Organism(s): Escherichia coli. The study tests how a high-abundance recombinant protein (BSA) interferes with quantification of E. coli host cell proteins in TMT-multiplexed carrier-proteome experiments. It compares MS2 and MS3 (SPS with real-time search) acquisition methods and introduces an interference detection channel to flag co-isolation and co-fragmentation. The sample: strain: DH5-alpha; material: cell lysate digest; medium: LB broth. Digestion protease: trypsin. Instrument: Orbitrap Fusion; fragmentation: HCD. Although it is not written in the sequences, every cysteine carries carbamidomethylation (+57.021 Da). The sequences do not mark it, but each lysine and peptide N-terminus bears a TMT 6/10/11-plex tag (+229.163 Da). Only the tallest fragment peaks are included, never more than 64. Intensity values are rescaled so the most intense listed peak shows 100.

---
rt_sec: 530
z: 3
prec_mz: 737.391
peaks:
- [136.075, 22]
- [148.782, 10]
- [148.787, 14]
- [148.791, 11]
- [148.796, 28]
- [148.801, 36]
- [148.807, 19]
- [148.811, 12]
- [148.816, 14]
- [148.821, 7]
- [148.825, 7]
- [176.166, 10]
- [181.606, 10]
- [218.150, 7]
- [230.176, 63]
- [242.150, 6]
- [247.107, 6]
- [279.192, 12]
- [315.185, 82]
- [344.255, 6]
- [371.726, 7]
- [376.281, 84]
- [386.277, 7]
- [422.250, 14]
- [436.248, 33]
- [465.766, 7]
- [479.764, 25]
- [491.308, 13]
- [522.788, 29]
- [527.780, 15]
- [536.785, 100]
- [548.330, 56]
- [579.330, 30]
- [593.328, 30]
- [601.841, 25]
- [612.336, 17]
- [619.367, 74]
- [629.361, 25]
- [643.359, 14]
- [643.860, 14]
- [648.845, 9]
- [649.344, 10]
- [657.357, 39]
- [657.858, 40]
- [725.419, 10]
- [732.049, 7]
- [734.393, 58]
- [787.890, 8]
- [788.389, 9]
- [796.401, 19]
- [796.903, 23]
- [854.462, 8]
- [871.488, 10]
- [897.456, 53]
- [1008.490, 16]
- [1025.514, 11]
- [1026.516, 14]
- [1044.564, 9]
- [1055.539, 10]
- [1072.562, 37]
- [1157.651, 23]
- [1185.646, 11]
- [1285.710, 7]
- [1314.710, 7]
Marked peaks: 136.075 is Imm-Y, 242.150 is internal-LQ, 315.185 is b3++, 371.726 is b4++, 376.281 is y1+, 386.277 is b1+, 436.248 is b5++, 479.764 is b6++, 491.308 is y2+, 527.780 is b7-H2O++, 536.785 is b7++, 548.330 is y3+, 593.328 is b8++, 612.336 is b3-NH3+, 619.367 is y4+, 629.361 is b3+, 648.845 is b9-NH3++, 649.344 is b9-NH3++ iso1, 657.357 is b9++, 657.858 is b9++ iso1, 725.419 is b4-NH3+, 734.393 is y5+, 787.890 is b11-NH3++, 788.389 is b11-NH3++ iso1, 796.401 is b11++, 796.903 is b11++ iso1, 854.462 is b5-NH3+, 871.488 is b5+, 897.456 is y6+, 1008.490 is y7-NH3+, 1025.514 is y7+, 1026.516 is y7+ iso1, 1044.564 is a7+, 1055.539 is b7-NH3+, 1072.562 is b7+, 1157.651 is a8+, 1185.646 is b8+
Likeliest peptide: RQDIESNLQYDAGDK
How sure: secure
Intensity explained: 71%
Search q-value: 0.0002
Residues the ladder does not order: Q2-D3